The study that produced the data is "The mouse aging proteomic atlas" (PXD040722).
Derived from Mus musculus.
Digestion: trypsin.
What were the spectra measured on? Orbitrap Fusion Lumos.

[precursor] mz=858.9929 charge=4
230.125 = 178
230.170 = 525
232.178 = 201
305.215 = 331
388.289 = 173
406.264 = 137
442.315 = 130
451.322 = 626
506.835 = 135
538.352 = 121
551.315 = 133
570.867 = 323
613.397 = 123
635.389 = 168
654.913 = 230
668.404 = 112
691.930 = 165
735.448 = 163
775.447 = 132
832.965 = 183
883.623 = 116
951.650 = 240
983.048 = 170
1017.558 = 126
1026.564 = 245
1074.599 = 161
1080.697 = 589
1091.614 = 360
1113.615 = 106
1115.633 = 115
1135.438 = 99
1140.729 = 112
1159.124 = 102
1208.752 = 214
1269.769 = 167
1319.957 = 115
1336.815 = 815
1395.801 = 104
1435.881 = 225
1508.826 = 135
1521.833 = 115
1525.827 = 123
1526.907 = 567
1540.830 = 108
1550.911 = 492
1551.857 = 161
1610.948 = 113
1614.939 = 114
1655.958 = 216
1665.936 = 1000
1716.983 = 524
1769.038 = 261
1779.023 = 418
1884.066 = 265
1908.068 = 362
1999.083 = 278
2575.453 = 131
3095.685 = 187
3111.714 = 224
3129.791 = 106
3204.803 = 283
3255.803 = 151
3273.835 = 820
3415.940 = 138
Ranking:
- (+304.21)-VK(+304.21)LEQ(+0.98)QVDDLEGSLEQEK(+304.21)K(+304.21) (moderate, 75%)
- (+304.21)-VK(+304.21)LEQQ(+0.98)VDDLEGSLEQEK(+304.21)K(+304.21) (very weak, 20%)
These differ only in where the modification sits.
Observed mass: 3431.942 Da
Explained peaks (first sequence):
m/z 451.322: y1+
m/z 883.623: y2+
m/z 442.315: y2++
m/z 506.835: y3++
m/z 1140.729: y4+
m/z 570.867: y4++
m/z 1269.769: y5+
m/z 635.389: y5++
m/z 691.930: y6++
m/z 735.448: y7++
m/z 1526.907: y8+
m/z 1655.958: y9+
m/z 1769.038: y10+
m/z 1884.066: y11+
m/z 1999.083: y12+
m/z 1113.615: y14++
m/z 668.404: b6++
m/z 832.965: b9++
m/z 1017.558: b13-NH3++
m/z 1716.983: parent++
m/z 305.215: whole tag